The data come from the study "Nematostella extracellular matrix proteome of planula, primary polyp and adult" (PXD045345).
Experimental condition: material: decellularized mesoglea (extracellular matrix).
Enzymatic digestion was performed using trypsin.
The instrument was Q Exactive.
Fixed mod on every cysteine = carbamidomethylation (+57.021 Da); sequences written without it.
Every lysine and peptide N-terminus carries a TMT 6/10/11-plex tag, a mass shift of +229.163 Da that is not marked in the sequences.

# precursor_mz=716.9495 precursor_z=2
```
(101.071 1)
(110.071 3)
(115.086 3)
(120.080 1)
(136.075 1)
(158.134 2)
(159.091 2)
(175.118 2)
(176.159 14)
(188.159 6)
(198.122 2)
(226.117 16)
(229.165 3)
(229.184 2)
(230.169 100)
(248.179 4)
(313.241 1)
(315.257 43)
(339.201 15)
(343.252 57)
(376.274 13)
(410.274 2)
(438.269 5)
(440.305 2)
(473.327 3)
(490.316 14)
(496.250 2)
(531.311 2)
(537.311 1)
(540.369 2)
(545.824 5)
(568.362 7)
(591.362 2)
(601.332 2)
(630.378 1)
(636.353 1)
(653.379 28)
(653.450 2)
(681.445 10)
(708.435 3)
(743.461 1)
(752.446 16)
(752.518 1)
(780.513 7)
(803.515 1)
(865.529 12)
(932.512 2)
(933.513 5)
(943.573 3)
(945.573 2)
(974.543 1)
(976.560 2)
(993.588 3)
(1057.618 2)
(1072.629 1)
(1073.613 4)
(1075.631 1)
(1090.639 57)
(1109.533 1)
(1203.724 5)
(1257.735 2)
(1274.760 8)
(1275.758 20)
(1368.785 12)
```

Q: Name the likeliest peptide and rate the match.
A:
* LPQLVYNK, probability 0.99

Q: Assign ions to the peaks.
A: 376.274 -> y1; 490.316 -> y2; 653.379 -> y3; 752.446 -> y4; 865.529 -> y5; 993.588 -> y6; 1090.639 -> y7; 545.824 -> y7(2+); 343.252 -> b1; 440.305 -> b2; 568.362 -> b3; 681.445 -> b4; 780.513 -> b5; 943.573 -> b6; 1057.618 -> b7; 636.353 -> y3-17; 976.560 -> y6-17; 1073.613 -> y7-17; 537.311 -> y7-17(2+); 315.257 -> a1; 540.369 -> a3; 653.450 -> a4; 752.518 -> a5; 708.435 -> precursor-17(2+); 198.122 -> internal PQ-28; 226.117 -> internal PQ; 339.201 -> internal PQL; 438.269 -> internal PQLV; 601.332 -> internal PQLVY; 101.071 -> imm Q; 136.075 -> imm Y; 230.169 -> tag ion

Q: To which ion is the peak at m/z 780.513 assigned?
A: mz=780.513; ion=b5; description=the first 5 residues (LPQLV), charge 1+

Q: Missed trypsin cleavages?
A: None present.

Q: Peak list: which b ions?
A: b1, b2, b3, b4, b5, b6 and b7.

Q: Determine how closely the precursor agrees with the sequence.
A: From the calculated m/z, 716.9500, an error of -0.8 ppm follows.